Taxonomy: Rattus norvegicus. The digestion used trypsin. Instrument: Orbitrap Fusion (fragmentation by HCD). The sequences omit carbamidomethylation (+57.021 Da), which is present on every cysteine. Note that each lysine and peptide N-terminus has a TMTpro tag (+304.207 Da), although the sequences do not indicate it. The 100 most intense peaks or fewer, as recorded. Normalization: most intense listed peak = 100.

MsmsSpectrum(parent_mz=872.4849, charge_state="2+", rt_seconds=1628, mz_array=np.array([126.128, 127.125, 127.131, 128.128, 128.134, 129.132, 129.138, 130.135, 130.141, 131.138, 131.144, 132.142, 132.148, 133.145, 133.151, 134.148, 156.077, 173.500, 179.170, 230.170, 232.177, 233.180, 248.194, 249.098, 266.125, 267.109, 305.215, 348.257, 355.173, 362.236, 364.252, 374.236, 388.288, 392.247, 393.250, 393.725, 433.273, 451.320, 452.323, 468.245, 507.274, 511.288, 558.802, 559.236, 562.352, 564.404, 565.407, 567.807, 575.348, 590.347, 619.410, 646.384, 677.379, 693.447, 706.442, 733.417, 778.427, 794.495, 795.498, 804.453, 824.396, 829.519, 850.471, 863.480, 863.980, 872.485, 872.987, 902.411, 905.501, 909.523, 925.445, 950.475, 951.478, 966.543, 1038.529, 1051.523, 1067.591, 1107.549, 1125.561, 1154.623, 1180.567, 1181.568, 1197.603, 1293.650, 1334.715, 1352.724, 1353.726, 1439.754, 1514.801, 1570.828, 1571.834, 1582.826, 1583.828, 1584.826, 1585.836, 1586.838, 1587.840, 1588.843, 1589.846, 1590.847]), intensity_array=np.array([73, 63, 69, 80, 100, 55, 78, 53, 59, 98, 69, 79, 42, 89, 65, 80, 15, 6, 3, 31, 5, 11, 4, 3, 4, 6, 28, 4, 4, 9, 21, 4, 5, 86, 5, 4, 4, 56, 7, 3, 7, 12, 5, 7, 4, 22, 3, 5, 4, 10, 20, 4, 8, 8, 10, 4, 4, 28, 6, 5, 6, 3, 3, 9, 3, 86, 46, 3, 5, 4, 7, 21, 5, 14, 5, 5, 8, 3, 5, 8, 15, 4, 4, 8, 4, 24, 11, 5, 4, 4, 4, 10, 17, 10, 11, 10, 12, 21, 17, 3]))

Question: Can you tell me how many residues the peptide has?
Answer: 11 residues.

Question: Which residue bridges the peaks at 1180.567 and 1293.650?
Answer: The two peaks differ by 113.083; this matches leucine or isoleucine (L/I), residue mass 113.084.

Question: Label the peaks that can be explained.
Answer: reporter = 126.13, reporter = 127.13, reporter = 127.13, reporter = 128.13, reporter = 128.13, reporter = 129.13, reporter = 129.14, reporter = 130.14, reporter = 130.14, reporter = 131.14, reporter = 131.14, reporter = 132.14, reporter = 132.15, reporter = 133.15, reporter = 133.15, reporter = 134.15, cleaved tag = 305.22, a1+ = 364.25, b1+ = 392.25, b1+ isotope = 393.25, y1+ = 451.32, y1+ isotope = 452.32, internal PTSTGD = 559.24, a3+ = 562.35, y2+ = 564.40, y2+ isotope = 565.41, b3+ = 590.35, b4+ = 677.38, y3+ = 693.45, b5+ = 778.43, y4+ = 794.50, y4+ isotope = 795.50, parent-H2O++ = 863.48, parent-H2O++ isotope = 863.98, parent++ = 872.49, parent++ isotope = 872.99, y5+ = 909.52, b7+ = 950.48, b7+ isotope = 951.48, y6+ = 966.54, b8+ = 1051.52, y7+ = 1067.59, y8+ = 1154.62, b9+ = 1180.57, b9+ isotope = 1181.57, b10+ = 1293.65, y10-H2O+ = 1334.72, y10+ = 1352.72, y10+ isotope = 1353.73

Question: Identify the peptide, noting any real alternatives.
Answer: SPTSTGDTELK, 0.99